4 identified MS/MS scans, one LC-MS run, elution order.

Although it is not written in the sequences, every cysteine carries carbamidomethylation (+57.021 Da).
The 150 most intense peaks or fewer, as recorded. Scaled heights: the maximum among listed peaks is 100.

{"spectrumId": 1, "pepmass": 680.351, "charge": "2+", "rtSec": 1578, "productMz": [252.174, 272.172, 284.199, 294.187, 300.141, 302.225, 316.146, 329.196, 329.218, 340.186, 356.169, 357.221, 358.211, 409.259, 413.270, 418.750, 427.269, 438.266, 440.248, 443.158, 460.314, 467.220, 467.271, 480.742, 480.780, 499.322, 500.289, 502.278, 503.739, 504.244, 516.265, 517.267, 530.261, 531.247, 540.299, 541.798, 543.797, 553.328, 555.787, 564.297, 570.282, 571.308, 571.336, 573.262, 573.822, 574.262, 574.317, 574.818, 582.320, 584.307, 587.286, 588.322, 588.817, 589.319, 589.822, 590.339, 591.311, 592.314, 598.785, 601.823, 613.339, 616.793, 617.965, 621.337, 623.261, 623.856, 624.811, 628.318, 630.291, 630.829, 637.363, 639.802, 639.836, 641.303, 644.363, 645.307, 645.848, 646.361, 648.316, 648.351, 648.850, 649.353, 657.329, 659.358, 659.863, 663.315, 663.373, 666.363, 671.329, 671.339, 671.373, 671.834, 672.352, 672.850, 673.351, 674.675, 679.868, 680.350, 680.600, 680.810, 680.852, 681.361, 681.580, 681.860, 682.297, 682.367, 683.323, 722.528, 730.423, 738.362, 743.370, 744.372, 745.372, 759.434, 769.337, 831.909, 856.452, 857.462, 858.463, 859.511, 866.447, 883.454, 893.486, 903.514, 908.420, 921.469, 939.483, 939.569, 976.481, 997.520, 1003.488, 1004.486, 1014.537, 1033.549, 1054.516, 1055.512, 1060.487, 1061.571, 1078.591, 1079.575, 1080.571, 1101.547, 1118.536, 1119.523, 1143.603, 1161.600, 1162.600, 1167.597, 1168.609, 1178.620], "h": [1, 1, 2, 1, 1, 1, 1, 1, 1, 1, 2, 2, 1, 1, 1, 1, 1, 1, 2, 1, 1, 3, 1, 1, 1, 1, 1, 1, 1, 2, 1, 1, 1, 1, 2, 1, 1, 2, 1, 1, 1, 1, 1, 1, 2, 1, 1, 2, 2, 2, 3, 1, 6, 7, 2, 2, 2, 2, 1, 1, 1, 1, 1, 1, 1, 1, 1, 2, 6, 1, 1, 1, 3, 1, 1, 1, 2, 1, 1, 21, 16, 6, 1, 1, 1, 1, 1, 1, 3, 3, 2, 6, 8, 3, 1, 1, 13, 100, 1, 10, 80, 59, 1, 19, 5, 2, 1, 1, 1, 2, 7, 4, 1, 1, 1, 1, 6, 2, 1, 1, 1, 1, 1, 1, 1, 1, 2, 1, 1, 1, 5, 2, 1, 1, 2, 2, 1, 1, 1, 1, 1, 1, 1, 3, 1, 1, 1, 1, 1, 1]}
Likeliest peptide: KLDM(+15.99)IIYYER
Posterior probability: 99%
Could also be: none in contention
Mods: oxidation on M4
Share of listed intensity explained: 52%
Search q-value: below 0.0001
Peak identities: 329.218 -> a3; 340.186 -> b3-17; 440.248 -> b4-64; 467.220 -> y3; 504.244 -> b4; 630.291 -> y4; 648.351 -> p-64^2; 648.850 -> p-64^2+i; 649.353 -> p-64^2+2i; 671.339 -> p-18^2; 671.834 -> p-17^2; 680.350 -> p^2; 680.852 -> p^2+i; 730.423 -> b6; 743.370 -> y5; 744.372 -> y5+i; 745.372 -> y5+2i; 856.452 -> y6; 857.462 -> y6+i; 858.463 -> y6+2i; 893.486 -> b7; 1003.488 -> y7; 1004.486 -> y7+i; 1054.516 -> y8-64; 1055.512 -> y8-64+i; 1118.536 -> y8; 1167.597 -> b9-18; 1168.609 -> b9-18+i

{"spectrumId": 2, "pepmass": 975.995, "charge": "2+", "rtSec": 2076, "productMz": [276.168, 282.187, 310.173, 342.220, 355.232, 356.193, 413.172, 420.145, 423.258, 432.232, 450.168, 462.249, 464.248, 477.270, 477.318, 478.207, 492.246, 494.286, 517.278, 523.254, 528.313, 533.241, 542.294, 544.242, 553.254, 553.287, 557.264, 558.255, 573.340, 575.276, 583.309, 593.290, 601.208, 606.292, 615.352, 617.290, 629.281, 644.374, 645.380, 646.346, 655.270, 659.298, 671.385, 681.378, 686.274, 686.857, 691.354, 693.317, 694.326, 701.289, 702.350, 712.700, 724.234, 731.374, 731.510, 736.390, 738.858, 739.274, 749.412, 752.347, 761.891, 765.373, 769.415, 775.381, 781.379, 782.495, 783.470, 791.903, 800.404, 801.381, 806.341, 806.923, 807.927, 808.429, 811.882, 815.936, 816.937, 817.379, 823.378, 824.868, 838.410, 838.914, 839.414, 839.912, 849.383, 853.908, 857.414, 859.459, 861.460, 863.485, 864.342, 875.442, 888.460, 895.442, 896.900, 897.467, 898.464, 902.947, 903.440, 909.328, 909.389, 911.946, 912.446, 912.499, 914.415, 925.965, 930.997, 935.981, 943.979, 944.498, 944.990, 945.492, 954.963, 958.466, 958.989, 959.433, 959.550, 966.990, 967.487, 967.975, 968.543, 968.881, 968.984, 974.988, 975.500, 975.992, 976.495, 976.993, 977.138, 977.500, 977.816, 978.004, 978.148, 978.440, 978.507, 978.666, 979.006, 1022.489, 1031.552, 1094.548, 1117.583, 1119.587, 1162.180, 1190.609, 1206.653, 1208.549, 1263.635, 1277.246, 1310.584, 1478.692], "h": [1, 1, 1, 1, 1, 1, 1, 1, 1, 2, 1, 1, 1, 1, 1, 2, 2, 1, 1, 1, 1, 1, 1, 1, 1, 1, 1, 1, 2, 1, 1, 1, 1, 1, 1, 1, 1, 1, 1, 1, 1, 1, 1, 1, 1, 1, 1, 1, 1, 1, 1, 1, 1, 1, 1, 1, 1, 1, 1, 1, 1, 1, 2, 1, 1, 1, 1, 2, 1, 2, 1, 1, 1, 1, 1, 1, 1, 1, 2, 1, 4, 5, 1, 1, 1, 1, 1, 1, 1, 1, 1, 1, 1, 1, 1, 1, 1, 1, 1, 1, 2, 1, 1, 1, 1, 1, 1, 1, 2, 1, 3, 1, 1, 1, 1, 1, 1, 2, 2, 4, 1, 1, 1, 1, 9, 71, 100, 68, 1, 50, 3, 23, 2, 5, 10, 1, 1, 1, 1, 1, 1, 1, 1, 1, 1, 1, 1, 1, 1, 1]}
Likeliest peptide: KFPSIAVDAISEM(+15.99)GDNLK
Posterior probability: 90%
Could also be: none in contention
Mods: oxidation on M13
Share of listed intensity explained: 67%
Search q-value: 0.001
Peak identities: 276.168 -> b2; 356.193 -> b3-17; 573.340 -> b5; 644.374 -> b6; 645.380 -> b6+i; 693.317 -> y6; 694.326 -> y6+i; 781.379 -> y15-17^2; 838.410 -> y16^2; 838.914 -> y16^2+i; 839.414 -> y16^2+2i; 839.912 -> y16^2+3i; 902.947 -> b17^2; 909.389 -> y8; 911.946 -> y17^2; 912.446 -> y17^2+i; 912.499 -> b9-17; 966.990 -> p-18^2; 967.487 -> p-18^2+i; 975.992 -> p^2; 976.495 -> p^2+i; 976.993 -> p^2+2i; 977.500 -> p^2+3i; 1022.489 -> y9; 1208.549 -> y11

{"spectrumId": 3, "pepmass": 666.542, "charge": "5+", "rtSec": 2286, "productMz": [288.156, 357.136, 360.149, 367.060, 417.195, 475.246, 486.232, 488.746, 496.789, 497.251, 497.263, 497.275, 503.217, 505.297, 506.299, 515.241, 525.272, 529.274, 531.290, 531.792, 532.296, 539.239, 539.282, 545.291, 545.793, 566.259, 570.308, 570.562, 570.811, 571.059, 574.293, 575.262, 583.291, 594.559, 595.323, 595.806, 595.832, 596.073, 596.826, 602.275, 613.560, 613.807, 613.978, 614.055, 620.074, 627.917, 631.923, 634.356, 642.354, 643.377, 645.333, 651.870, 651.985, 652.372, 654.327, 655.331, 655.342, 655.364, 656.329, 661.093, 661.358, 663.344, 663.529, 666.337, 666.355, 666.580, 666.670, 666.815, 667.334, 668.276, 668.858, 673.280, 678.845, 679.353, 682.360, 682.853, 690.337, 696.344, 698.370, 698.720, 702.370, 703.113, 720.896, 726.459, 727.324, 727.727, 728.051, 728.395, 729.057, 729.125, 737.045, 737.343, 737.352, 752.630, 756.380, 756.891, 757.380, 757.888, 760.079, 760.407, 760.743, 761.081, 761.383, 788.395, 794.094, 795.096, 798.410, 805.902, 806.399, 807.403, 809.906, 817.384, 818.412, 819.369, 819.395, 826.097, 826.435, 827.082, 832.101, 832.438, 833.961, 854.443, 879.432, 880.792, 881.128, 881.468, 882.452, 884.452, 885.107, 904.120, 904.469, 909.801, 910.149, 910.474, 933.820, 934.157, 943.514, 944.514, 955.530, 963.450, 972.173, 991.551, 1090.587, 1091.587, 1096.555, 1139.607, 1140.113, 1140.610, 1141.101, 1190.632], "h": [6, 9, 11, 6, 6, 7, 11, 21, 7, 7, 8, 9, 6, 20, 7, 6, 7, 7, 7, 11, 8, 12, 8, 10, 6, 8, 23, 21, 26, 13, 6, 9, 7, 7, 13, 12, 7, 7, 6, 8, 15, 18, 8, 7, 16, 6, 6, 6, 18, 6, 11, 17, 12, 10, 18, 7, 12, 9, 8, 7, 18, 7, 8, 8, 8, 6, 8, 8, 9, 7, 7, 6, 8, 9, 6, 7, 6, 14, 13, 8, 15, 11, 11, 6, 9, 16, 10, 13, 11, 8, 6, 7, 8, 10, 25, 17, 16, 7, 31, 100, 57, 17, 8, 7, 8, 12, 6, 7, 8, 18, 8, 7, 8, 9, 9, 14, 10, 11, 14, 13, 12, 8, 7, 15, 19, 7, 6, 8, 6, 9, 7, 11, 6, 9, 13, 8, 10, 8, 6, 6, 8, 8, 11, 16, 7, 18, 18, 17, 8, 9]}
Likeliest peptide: SSIENASFNTPAEAKDNLHIVFTSLHGTSIK
Posterior probability: 90%
Could also be: none in contention
Mods: none
Share of listed intensity explained: 19%
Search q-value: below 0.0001
Peak identities: 288.156 -> b3; 417.195 -> b4; 505.297 -> y5; 506.299 -> y5+i; 595.323 -> y11^2; 602.275 -> b6; 642.354 -> y6; 651.870 -> y12^2; 652.372 -> y12^2+i; 727.727 -> y20^3; 760.079 -> y21^3; 833.961 -> y15^2; 880.792 -> y24^3; 881.128 -> y24^3+i; 881.468 -> y24^3+2i; 909.801 -> y25^3; 943.514 -> y9; 944.514 -> y9+i; 955.530 -> y17^2; 1090.587 -> y10; 1139.607 -> y21^2; 1140.113 -> y21^2+i; 1140.610 -> y21^2+2i; 1141.101 -> y21^2+3i

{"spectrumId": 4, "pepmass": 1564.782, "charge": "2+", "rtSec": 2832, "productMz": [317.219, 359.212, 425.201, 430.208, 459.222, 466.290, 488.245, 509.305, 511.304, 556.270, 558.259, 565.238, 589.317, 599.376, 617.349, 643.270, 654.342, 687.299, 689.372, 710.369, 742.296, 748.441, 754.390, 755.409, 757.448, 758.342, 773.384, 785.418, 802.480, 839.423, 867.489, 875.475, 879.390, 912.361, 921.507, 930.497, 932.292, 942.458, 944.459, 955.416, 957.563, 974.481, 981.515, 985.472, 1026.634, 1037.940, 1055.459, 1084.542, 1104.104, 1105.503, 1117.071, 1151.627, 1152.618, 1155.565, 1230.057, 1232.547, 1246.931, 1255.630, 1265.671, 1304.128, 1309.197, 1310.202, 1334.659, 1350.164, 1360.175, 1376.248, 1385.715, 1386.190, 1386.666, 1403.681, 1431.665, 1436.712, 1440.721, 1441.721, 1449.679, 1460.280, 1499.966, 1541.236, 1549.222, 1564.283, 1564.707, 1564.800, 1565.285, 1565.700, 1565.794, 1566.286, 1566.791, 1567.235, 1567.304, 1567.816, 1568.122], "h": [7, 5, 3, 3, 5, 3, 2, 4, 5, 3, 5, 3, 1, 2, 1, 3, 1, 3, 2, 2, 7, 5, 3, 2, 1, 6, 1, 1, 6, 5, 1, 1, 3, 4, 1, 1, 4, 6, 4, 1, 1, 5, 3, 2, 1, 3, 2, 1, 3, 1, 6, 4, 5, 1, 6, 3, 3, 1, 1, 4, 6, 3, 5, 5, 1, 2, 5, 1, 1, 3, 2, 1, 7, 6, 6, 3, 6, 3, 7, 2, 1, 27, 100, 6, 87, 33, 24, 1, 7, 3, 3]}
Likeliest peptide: MNIAPNILNAVNEWLTPTFDQETQAAVK
Posterior probability: 90%
Could also be: none in contention
Mods: none
Share of listed intensity explained: 12%
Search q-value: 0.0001
Peak identities: 317.219 -> y3; 430.208 -> b4; 754.390 -> b7; 867.489 -> b8; 981.515 -> b9; 1151.627 -> b11; 1265.671 -> b12; 1334.659 -> y12; 1350.164 -> y24^2; 1385.715 -> y25^2; 1564.800 -> p^2

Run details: Taxon: Flavobacterium sp. F52. Conditions of this sample: strain: DSM2064 (UW101); material: whole cells; medium: minimal A medium with glucose. Proteolysis: trypsin. Analysis was carried out on Orbitrap Fusion.